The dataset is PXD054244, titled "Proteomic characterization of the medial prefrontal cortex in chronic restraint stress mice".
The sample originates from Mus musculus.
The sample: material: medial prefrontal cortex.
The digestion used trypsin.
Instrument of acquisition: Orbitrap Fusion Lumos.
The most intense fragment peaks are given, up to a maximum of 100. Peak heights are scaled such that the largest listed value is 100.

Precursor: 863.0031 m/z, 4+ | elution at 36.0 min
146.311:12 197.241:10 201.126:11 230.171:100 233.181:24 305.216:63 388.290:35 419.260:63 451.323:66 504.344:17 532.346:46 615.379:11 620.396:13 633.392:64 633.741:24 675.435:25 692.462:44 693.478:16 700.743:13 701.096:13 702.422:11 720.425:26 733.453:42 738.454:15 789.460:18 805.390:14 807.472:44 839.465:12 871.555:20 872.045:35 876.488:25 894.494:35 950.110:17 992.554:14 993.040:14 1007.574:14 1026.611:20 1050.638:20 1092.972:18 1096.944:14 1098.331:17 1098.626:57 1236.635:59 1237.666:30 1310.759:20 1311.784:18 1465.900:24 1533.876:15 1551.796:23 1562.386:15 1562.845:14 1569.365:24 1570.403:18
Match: [+304.2071]-NLTSSSLNDISDK[+304.2071]PEK[+304.2071]DQLK[+304.2071] [99%]
Elemental formula: C125[13C]28H258N30[15N]8O49
Calculated mass: 3447.9567 Da
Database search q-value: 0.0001
Protein: Electrogenic sodium bicarbonate cotransporter 1 (Slc4a4, O88343)
Position in protein: 252-271
Taxon: Mus musculus
Neutral mass: 3447.983 Da
Ion assignments:
451.32 y1
692.46 y3
620.40 y5(2+)
1465.90 y7
733.45 y7(2+)
1050.64 y10(2+)
738.45 y11(3+)
419.26 b1
532.35 b2
633.39 b3
720.43 b4
894.49 b6
1007.57 b7
1236.64 b9
1551.80 b12
992.55 b13(2+)
675.44 y3-17
615.38 b3-18
702.42 b4-18
876.49 b6-18
504.34 a2
201.13 internal-SL
305.22 tag ion